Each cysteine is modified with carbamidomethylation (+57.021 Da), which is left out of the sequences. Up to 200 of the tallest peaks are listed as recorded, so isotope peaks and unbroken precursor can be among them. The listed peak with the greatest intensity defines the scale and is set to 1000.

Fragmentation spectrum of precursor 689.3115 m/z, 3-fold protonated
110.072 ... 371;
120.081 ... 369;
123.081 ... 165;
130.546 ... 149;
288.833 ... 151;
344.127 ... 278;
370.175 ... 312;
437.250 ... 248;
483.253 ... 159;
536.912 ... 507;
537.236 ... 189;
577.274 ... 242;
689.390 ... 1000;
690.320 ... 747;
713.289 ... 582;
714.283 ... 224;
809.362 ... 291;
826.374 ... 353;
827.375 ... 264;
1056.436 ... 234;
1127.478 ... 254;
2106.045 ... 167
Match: (ac)-WDPTGNLLASCSDDMTLK, probability 0.40
Peak labels: 344.127 [b2] | 370.175 [PTGN internal] | 713.289 [b6] | 809.362 [y7] | 826.374 [b7] | 827.375 [b7 isotope] | 1056.436 [y9] | 1127.478 [y10]

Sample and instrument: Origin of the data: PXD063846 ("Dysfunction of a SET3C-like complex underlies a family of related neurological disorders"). The sample was sourced from Mus musculus. Recorded for this sample: strain: Flp-In T-REx 293; material: cells; genotype: TBLR1 knockout; treatment: bait: wild-type TBLR1-mCherry. The proteins had been digested by trypsin. The experiment used HCD for fragmentation.